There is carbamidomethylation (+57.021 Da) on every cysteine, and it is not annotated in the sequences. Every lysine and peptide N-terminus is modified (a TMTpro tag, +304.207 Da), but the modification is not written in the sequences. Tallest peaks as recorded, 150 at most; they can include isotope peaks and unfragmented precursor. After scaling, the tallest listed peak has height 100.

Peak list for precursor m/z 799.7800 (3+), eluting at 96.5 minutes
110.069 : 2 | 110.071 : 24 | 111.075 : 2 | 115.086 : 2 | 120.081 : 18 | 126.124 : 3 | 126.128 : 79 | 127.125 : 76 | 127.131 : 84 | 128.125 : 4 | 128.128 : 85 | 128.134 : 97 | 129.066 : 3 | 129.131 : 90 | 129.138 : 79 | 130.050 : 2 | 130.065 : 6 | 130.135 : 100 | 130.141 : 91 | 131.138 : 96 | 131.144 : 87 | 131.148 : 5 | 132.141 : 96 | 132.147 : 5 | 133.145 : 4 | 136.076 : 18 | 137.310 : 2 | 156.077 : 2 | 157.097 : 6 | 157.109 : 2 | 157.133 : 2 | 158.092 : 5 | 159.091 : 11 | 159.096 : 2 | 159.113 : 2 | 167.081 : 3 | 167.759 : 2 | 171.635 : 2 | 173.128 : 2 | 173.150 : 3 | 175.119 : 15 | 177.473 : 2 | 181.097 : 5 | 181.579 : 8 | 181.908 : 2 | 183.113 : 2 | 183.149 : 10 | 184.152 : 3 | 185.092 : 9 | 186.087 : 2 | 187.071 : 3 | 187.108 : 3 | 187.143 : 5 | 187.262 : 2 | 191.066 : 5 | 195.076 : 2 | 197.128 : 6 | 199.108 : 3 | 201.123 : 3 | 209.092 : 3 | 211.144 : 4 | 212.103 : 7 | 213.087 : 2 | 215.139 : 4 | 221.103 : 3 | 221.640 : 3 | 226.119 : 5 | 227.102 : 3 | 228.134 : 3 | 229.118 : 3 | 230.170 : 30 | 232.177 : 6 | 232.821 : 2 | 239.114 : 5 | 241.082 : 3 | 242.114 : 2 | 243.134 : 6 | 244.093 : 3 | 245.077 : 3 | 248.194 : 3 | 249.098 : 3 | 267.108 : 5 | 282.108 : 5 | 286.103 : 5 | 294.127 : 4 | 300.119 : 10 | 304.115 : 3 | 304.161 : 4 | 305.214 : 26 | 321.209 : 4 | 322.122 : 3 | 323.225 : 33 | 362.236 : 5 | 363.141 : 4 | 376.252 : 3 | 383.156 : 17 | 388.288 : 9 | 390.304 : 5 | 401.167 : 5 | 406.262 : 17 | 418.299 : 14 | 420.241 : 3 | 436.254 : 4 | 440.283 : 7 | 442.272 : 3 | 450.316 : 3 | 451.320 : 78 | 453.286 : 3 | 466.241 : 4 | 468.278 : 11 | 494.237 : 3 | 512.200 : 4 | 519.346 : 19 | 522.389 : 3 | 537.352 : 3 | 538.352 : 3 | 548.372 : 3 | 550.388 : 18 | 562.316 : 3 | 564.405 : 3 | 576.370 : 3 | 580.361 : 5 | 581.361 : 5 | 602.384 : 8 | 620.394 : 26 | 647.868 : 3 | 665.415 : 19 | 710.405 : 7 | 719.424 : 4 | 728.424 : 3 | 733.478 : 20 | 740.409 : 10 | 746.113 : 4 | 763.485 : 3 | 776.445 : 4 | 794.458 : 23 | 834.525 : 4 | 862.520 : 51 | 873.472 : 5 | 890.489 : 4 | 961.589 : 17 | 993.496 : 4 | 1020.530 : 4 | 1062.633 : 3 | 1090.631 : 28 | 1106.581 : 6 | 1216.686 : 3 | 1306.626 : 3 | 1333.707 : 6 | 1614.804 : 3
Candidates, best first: {"TITLEVEPSDTIEN[+0.9840]VK": "very strong"}
Modifications: deamidation on N14
Error: -0.1 ppm
Cleavages seen: 12 of 15
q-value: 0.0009
Stretches of unproven order: P8-S9, D10-I12
Fragment ions: 451.320 (y1) | 550.388 (y2) | 665.415 (y3) | 794.458 (y4) | 562.316 (y7 2+) | 406.262 (b1) | 519.346 (b2) | 620.394 (b3) | 733.478 (b4) | 862.520 (b5) | 961.589 (b6) | 1090.631 (b7) | 776.445 (y4-H2O) | 1106.581 (y7-NH3) | 602.384 (b3-H2O) | 834.525 (a5) | 1062.633 (a7) | 282.108 (PSD-H2O internal) | 286.103 (SDT-H2O internal) | 300.119 (PSD internal) | 304.115 (SDT internal) | 401.167 (PSDT internal) | 305.214 (tag ion) | 126.124 (tag reporter) | 126.128 (tag reporter) | 127.125 (tag reporter) | 127.131 (tag reporter) | 128.125 (tag reporter) | 128.128 (tag reporter) | 128.134 (tag reporter) | 129.131 (tag reporter) | 129.138 (tag reporter) | 130.135 (tag reporter) | 130.141 (tag reporter) | 131.138 (tag reporter) | 131.144 (tag reporter) | 131.148 (tag reporter) | 132.141 (tag reporter) | 132.147 (tag reporter) | 133.145 (tag reporter)

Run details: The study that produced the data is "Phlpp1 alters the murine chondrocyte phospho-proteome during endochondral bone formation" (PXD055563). The sample material stems from Mus musculus. Recorded for this sample: material: chondrocytes; extract: total protein (unenriched); fraction: 08. The sample was digested using trypsin. Recorded on Orbitrap Fusion Lumos.